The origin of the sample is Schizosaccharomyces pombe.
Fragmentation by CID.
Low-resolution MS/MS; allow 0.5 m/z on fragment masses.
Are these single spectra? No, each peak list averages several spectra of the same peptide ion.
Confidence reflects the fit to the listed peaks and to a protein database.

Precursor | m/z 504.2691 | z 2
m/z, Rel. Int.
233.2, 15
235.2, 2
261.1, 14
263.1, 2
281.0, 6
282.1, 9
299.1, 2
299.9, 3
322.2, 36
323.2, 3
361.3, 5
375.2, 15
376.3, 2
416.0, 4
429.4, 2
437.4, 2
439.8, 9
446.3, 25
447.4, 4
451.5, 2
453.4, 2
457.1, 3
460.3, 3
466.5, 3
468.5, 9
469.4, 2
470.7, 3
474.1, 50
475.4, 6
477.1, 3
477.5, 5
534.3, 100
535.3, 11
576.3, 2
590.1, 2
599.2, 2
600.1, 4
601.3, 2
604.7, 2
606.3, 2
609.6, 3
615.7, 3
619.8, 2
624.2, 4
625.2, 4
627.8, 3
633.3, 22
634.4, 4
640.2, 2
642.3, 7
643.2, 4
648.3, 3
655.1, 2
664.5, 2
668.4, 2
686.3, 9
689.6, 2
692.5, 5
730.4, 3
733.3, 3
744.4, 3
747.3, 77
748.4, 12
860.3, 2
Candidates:
* FLNVPDFR, probability 99%
Matched intensity: 70%
From protein: Exportin-1 (xpo1, P14068)
Residues: 242-249
Species: Schizosaccharomyces pombe
Order not shown by the fragments: F1-L2, P5-D6, F7-R8
Interpreted peaks:
233.2	a2
261.1	b2
322.2	y2
375.2	b3
376.3	b3 isotope
446.3	a4
474.1	b4
534.3	y4
535.3	y4 isotope
633.3	y5
634.4	y5 isotope
668.4	b6-H2O
686.3	b6
747.3	y6
748.4	y6 isotope